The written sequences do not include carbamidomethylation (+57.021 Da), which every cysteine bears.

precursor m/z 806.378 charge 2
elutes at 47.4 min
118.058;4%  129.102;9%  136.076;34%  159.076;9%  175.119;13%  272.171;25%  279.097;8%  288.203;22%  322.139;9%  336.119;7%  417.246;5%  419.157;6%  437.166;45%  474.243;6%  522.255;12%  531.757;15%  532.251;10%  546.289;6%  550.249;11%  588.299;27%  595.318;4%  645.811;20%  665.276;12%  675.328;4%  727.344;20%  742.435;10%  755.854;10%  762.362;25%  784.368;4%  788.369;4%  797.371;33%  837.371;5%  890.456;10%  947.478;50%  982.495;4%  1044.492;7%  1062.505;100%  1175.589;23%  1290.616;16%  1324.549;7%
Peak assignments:
y1 +R 175.119
y2 +I 288.203
y3 +E 417.246
y9 1062.505
y9(2+) 531.757
y10 +L 1175.589
y10(2+) 588.299
y11 +D 1290.616
y11(2+) 645.811
y12(2+) +Y 727.344
y13(2+) +G 755.854
b2 +TG 159.076
b3 +Y 322.139
b4 +D 437.166
b5 +L 550.249
b12 1324.549
y9-H2O 1044.492
b4-H2O 419.157
a5 522.255
prec-H2O(2+) 797.371
int(YD) 279.097
int(GYD) 336.119
imm. Y 136.076
Proposed peptide: TGYDLEGKSEDEIR - almost certain, 99%
Mods: none | Matched intensity: 70% | Neutral mass: 1610.741 Da

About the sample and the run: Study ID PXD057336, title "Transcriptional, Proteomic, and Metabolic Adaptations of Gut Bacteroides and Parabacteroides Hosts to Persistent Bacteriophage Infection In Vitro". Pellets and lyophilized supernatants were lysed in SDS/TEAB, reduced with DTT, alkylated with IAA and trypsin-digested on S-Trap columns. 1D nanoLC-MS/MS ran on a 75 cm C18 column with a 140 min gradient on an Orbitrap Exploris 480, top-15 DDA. Proteins were proteolysed with trypsin. Data were collected with HCD fragmentation on Orbitrap Exploris 480.